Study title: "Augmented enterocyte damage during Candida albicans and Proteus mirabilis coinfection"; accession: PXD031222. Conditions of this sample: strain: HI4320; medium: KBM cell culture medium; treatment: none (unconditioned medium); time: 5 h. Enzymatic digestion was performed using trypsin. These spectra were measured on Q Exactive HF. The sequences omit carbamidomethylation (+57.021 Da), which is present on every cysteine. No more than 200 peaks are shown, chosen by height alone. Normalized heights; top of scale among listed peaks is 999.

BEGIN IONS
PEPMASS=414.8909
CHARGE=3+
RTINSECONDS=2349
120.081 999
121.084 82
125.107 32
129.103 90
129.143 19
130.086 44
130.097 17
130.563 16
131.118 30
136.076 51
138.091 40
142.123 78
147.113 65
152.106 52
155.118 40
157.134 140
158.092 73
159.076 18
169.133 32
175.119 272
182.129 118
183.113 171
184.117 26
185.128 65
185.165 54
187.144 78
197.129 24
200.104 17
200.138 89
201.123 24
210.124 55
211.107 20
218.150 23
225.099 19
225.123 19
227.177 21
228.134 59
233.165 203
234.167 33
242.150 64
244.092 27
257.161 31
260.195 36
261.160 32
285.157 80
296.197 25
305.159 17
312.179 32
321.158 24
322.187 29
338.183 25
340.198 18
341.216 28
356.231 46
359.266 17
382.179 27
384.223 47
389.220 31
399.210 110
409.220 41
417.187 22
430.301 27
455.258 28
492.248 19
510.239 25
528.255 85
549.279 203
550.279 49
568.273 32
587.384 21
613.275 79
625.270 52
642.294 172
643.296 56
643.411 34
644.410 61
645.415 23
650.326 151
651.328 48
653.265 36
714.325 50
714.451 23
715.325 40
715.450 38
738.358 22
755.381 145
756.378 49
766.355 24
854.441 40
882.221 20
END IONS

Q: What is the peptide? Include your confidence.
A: FLQVINESHR (confidence 99%)

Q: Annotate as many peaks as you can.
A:
120.081	immonium F
121.084	immonium F+i
158.092	y1-NH3
175.119	y1
200.138	internal QV-CO
225.099	internal SH
228.134	internal QV
233.165	a2
234.167	a2+i
242.150	internal LQ
244.092	internal NE
261.160	b2
312.179	y2
341.216	internal LQV
382.179	y3-NH3
389.220	b3
399.210	y3
409.220	parent-NH3(3+)
455.258	internal QVIN
510.239	y4-H2O
528.255	y4
625.270	y5-NH3
642.294	y5
643.296	y5+i
738.358	y6-NH3
755.381	y6
854.441	y7

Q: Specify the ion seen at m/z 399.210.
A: The peak at m/z 399.210 is y3: the last 3 residues (SHR), charge 1+.